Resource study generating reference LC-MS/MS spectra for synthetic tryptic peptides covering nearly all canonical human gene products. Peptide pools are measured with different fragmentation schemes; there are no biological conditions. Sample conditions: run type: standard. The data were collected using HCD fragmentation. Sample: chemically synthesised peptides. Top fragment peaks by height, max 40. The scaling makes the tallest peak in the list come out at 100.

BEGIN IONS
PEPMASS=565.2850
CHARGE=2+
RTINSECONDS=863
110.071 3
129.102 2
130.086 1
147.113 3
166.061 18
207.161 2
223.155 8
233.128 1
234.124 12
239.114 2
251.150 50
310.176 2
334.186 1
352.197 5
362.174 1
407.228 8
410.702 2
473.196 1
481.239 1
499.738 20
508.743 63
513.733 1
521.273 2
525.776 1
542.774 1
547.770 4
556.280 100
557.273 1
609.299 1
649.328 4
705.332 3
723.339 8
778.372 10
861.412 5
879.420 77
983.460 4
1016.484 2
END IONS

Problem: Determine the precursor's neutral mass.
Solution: It is 1128.555 Da, since (m/z − 1.00728) × 2 gives that value.

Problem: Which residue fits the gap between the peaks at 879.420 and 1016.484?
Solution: Taking the difference yields 137.064, in agreement with histidine (H), residue mass 137.059.

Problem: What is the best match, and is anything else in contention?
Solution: IHTEQNPYK 99%

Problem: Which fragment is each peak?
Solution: 110.071 = immonium H; 129.102 = y1-18; 130.086 = y1-17; 147.113 = y1; 223.155 = a2; 239.114 = int HT; 251.150 = b2; 310.176 = y2; 334.186 = b3-18; 352.197 = b3; 362.174 = b6(2+); 407.228 = y3; 410.702 = b7(2+); 473.196 = int TEQN; 481.239 = b4; 499.738 = y8-18(2+); 508.743 = y8(2+); 521.273 = y4; 556.280 = parent-18(2+); 609.299 = b5; 649.328 = y5; 705.332 = b6-18; 723.339 = b6; 778.372 = y6; 861.412 = y7-18; 879.420 = y7; 983.460 = b8; 1016.484 = y8